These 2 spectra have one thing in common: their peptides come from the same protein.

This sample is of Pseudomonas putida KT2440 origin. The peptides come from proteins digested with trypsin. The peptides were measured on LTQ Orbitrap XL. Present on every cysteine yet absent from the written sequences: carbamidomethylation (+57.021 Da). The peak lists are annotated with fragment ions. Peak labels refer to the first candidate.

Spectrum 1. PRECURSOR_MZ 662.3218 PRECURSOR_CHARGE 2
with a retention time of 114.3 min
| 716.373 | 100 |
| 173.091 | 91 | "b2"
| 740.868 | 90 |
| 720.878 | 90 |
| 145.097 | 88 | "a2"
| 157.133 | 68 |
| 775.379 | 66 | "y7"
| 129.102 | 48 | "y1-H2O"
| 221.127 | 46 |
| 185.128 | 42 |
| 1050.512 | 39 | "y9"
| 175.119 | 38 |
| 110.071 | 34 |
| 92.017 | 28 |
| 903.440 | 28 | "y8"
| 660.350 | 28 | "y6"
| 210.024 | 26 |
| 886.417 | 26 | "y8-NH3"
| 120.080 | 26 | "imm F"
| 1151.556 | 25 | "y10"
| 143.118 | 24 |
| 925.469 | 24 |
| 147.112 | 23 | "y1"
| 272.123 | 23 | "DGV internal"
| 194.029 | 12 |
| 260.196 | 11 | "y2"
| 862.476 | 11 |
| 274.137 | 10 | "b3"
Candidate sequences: {"TATFQDGVEDLK": "99%"}

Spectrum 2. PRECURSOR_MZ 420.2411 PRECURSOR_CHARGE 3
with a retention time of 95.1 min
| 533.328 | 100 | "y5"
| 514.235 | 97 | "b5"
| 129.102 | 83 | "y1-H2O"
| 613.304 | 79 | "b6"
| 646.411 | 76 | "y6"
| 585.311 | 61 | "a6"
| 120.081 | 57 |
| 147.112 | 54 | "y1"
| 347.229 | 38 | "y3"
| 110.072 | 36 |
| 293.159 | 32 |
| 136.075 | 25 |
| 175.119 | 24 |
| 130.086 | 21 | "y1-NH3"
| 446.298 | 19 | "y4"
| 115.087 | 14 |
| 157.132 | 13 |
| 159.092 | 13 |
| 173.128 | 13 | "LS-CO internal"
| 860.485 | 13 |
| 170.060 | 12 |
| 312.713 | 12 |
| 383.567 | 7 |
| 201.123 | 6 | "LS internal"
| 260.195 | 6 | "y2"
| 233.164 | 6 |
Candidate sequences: {"GRNEGVLSVSLK": "99%"}

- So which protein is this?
  Transcriptional accessory protein (yhgF, Q88R88).

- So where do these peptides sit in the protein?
  GRNEGVLSVSLK (314-325), TATFQDGVEDLK (720-731).

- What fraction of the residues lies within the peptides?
  They cover 3% of the protein, 24 of its 861 residues.